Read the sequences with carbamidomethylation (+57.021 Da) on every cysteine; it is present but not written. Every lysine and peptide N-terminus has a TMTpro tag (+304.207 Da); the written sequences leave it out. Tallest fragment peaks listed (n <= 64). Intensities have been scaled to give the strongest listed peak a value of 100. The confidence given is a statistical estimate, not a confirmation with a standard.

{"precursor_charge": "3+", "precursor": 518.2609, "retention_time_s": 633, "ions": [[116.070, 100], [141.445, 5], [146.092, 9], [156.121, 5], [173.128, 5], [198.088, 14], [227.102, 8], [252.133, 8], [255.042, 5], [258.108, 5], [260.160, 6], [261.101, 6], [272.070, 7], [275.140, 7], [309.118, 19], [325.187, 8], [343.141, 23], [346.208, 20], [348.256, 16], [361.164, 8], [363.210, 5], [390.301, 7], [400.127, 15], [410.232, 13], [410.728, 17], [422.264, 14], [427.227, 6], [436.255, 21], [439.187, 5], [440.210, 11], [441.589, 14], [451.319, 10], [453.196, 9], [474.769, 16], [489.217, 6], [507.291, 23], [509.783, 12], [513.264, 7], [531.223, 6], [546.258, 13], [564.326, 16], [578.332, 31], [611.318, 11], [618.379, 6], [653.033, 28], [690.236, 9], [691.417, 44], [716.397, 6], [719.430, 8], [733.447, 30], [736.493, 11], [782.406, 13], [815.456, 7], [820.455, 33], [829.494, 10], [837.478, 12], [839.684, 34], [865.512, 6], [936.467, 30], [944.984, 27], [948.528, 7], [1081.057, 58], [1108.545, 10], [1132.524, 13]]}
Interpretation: MAALEQCLSEP (99%)
Mods: only the fixed ones
Calculated mass: 1551.7598 Da
Mass error: +0.7 ppm
Intensity explained: 28%
Bond coverage: 7 of 10
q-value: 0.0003
Protein: Neurochondrin (NCDN, Q9UBB6)
Protein positions: 719-729
Taxon: Homo sapiens
Precursor neutral mass: 1551.761 Da
Fragment ions: y1+ 116.070, b4+ 691.417, b5+ 820.455, b3+ 578.332, b2+ 507.291, b1+ 436.255, b7+ 1108.545, y2-H2O+ 227.102, int LEQC 531.223

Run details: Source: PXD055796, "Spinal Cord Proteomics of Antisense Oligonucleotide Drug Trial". The sample was prepared from Homo sapiens. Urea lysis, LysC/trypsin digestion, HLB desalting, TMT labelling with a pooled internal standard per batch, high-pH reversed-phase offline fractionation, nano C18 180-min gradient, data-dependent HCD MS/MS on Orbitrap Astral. Recorded for this sample: run type: fraction series; material: spinal cord tissue; extract: high-pH reversed-phase peptide fraction; fraction: 62. The enzyme used for digestion was trypsin. Instrument: Orbitrap Astral, HCD.